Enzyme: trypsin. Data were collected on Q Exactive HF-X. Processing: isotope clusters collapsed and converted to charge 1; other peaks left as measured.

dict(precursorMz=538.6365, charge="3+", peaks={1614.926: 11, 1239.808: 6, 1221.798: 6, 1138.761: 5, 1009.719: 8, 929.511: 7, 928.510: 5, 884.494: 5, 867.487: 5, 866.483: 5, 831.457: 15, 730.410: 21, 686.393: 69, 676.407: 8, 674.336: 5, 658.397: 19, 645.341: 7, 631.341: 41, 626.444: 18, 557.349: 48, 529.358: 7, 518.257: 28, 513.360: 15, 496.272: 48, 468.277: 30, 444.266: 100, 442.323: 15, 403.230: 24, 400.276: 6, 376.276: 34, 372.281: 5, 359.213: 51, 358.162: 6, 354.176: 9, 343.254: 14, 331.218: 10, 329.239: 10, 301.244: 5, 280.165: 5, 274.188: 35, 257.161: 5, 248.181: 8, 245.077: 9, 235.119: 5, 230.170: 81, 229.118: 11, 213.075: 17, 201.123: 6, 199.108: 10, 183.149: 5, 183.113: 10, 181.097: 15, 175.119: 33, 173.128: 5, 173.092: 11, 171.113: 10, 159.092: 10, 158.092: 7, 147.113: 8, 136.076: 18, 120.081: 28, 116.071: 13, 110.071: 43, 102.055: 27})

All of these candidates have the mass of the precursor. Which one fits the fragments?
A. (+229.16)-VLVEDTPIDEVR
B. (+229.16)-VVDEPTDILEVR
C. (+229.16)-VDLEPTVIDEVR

Which one? C, (+229.16)-VDLEPTVIDEVR. Totals of matched b and y ions: 7 for A, 4 for B and 13 for C.

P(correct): 99%
Explained peaks: 175.119 y1 | 274.188 y2 | 403.230 y3 | 518.257 y4 | 631.341 y5 | 730.410 y6 | 831.457 y7 | 928.510 y8 | 329.239 b1 | 444.266 b2 | 557.349 b3 | 686.393 b4 | 884.494 b6 | 158.092 y1-NH3 | 257.161 y2-NH3 | 866.483 b6-H2O | 301.244 a1 | 529.358 a3 | 658.397 a4 | 358.162 DLE internal | 102.055 Imm-E | 230.170 cleaved tag | 867.487 b6-H2O 13C